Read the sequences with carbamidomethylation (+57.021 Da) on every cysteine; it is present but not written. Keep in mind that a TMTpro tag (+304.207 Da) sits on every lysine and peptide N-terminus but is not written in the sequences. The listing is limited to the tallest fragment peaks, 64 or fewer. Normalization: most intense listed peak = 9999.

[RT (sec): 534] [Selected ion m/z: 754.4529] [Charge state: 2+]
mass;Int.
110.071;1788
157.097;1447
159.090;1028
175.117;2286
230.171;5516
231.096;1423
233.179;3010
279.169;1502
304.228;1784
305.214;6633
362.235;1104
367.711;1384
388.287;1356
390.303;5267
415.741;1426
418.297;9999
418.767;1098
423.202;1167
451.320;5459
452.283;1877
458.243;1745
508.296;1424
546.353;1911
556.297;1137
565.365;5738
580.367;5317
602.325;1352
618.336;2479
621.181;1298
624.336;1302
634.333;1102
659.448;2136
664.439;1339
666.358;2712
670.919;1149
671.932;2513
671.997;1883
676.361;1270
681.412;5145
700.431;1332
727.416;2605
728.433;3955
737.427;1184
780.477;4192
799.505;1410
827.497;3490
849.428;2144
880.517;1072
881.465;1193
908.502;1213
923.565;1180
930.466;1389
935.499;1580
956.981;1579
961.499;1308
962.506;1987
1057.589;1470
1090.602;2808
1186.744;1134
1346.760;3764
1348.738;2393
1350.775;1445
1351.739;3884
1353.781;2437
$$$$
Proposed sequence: IFYVTEK (prob. 0.99)
Monoisotopic mass: 1506.8943 Da | Precursor error: -2.0 ppm | Bonds covered: 6 of 6 | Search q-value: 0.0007 | Source protein: Cytoplasmic phosphatidylinositol transfer protein 1 (PITPNC1, Q9UKF7) | Taxon: Homo sapiens | Neutral mass: 1506.891 Da | Residues the ladder does not order: none
Annotation: 451.320 y1 +K, 580.367 y2 +E, 681.412 y3 +T, 780.477 y4 +V, 1090.602 y6 +FY, 418.297 b1 +I, 565.365 b2 +F, 728.433 b3 +Y, 827.497 b4 +V, 1057.589 b6 +TE, 390.303 a1, 700.431 a3, 799.505 a4, 305.214 whole tag

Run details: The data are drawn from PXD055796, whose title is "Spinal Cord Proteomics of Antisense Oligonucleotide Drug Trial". The sample under study is from Homo sapiens. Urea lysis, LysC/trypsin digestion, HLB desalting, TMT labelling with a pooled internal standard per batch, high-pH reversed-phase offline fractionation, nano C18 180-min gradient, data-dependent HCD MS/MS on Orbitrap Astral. Digested with trypsin. Mass spectrometer Orbitrap Astral, fragmentation HCD.